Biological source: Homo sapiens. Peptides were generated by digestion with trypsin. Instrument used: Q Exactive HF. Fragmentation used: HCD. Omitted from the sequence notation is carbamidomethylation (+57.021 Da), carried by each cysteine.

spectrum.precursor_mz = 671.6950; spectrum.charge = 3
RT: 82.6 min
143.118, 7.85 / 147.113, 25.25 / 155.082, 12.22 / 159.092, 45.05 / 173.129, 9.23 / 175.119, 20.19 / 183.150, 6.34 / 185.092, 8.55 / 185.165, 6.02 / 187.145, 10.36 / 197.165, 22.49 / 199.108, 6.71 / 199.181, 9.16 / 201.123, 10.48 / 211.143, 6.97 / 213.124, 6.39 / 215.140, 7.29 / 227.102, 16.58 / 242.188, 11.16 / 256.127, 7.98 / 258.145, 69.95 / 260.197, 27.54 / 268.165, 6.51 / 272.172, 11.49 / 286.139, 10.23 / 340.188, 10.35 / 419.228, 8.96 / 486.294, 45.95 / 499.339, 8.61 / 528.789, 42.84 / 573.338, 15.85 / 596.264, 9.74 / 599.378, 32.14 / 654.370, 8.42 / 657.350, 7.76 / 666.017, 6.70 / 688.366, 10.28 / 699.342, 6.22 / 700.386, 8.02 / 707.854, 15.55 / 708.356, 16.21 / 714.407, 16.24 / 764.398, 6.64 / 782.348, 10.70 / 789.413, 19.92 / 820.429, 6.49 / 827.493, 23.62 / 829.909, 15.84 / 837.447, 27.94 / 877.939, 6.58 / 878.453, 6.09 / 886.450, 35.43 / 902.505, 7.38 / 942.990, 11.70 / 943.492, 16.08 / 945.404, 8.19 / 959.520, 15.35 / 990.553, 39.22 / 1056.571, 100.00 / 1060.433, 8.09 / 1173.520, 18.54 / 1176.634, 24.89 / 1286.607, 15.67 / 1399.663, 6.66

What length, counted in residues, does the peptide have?
Length: 16 residues.

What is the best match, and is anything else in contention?
KIISEEHWYLDLPELK (confident)

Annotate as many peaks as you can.
y1 at 147.11, y2 at 260.20, y4 at 486.29, y5 at 599.38, y6 at 714.41, y7 at 827.49, y8 at 990.55, y9 at 1176.63, y10²⁺ at 657.35, y13²⁺ at 829.91, y14²⁺ at 886.45, y15²⁺ at 942.99, b2 at 242.19, b6 at 700.39, b7 at 837.45, b7²⁺ at 419.23, b11²⁺ at 707.85, b12²⁺ at 764.40, y14-NH3²⁺ at 877.94, b7-NH3 at 820.43, b11-NH3²⁺ at 699.34, parent-NH3³⁺ at 666.02, int(IS-CO) at 173.13, int(LP-CO) at 183.15, int(PE-CO) at 199.11, int(IS) at 201.12, int(LP) at 211.14, int(PE) at 227.10, int(LPE) at 340.19, W immonium at 159.09, b11²⁺ iso1 at 708.36, y15²⁺ iso1 at 943.49